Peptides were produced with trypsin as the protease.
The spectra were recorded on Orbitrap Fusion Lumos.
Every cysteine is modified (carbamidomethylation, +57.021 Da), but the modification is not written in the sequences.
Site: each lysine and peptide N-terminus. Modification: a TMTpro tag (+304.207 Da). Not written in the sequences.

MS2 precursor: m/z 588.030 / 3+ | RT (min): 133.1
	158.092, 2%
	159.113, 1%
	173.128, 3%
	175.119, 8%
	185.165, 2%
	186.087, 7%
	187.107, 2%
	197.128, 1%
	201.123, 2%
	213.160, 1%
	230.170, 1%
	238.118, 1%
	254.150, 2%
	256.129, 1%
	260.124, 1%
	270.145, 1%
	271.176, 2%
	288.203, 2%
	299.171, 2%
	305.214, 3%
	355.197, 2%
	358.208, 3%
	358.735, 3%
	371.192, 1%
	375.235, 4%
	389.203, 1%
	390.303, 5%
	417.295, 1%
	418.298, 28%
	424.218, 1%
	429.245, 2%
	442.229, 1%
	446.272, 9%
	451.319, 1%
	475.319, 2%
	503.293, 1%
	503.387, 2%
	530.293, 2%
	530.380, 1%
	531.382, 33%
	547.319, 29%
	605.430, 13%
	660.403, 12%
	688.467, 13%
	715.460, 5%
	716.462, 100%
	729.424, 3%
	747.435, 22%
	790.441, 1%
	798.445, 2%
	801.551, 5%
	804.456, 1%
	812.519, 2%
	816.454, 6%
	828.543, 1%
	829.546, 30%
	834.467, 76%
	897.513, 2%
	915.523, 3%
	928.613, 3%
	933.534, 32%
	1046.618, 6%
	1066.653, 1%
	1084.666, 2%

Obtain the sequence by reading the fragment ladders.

The neutral mass calculated from the precursor m/z 588.030 and charge 3+ is 1761.068 Da.

Reading the y ions from the C-terminus, with water plus a proton (19.018) as the start:
y1 175.119: +156.101 = R
y2 288.203: +113.084 = L/I
y3 375.235: +87.032 = S
y4 446.272: +71.037 = A
y5 547.319: +101.047 = T
y6 660.403: +113.084 = L/I
y7 747.435: +87.032 = S
y8 834.467: +87.032 = S
y9 933.534: +99.067 = V
y10 1046.618: +113.084 = L/I
Gap between the last y ion and the whole peptide (MH+): 715.46 = an open gap

The b series is read from the N-terminus and starts from a proton (1.007):
b1 418.298: +417.291 = L/I with the terminal +304.21
b2 531.382: +113.084 = L/I
b4 716.462: +185.080 = a gap that may be A + N, or G + Q (this step gives no order)
b5 829.546: +113.084 = L/I
b6 928.613: +99.067 = V

Partial sequence: LL<gap 185.080>LVSSLTASLR. Mass does not tell L from I, so L stands for either.

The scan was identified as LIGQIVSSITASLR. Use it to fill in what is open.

185.080 = GQ (calculated 185.080)
Its calculated mass is 1761.068 Da, and the precursor gives 1761.068.

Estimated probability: 99%
Peak labels: 158.092: y1-NH3 | 159.113: internal VS-CO | 173.128: internal SI-CO | 175.119: y1 | 185.165: internal IV-CO | 186.087: internal GQ | 187.107: internal VS | 201.123: internal SI | 213.160: internal IV | 260.124: internal TAS | 271.176: y2-NH3 | 288.203: y2 | 299.171: internal IGQ | 305.214: whole tag | 358.208: y3-NH3 | 375.235: y3 | 389.203: internal SSIT | 390.303: a1 | 418.298: b1 | 429.245: y4-NH3 | 446.272: y4 | 503.387: a2 | 530.293: y5-NH3 | 531.382: b2 | 547.319: y5 | 660.403: y6 | 688.467: a4 | 716.462: b4 | 729.424: y7-H2O | 747.435: y7 | 801.551: a5 | 812.519: b5-NH3 | 816.454: y8-H2O | 829.546: b5 | 834.467: y8 | 915.523: y9-H2O | 928.613: b6 | 933.534: y9 | 1046.618: y10 | 1084.666: b8-H2O